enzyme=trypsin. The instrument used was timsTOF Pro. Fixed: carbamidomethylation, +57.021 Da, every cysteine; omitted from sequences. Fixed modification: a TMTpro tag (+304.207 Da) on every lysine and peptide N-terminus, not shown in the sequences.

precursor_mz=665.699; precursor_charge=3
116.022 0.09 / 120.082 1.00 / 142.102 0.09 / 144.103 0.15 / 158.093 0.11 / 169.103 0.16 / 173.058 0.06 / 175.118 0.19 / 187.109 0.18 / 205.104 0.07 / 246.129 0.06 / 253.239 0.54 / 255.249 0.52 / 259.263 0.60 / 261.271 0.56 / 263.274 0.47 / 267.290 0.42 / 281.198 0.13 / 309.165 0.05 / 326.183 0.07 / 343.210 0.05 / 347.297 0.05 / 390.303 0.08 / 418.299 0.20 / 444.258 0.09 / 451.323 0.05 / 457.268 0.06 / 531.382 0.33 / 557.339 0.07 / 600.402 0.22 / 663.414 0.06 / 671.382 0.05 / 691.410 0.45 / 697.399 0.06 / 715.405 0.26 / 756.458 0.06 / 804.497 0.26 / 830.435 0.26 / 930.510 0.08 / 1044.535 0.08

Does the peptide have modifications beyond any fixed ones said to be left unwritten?
Nope.

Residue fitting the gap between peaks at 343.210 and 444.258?
The difference is 101.048, which corresponds to threonine (T), residue mass 101.048.

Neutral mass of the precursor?
That works out to 1994.075 Da: (m/z − 1.00728) × 3.

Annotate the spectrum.
y1 = 175.118, y3 = 343.210, y4 = 444.258, y5 = 557.339, y7 = 715.405, y8 = 830.435, y10 = 1044.535, b1 = 418.299, b2 = 531.382, b3 = 691.410, b4 = 804.497, y1-NH3 = 158.093, y3-NH3 = 326.183, y7-H2O = 697.399, a1 = 390.303, a3 = 663.414, imm(F) = 120.082

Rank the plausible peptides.
ILCLFDVDGTLTPAR
Chance of being right: 99%

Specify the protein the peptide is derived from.
Phosphomannomutase (Pmm1, A0A8C2QML2), residues 14 to 28; it is shared, with other genes numbering 1.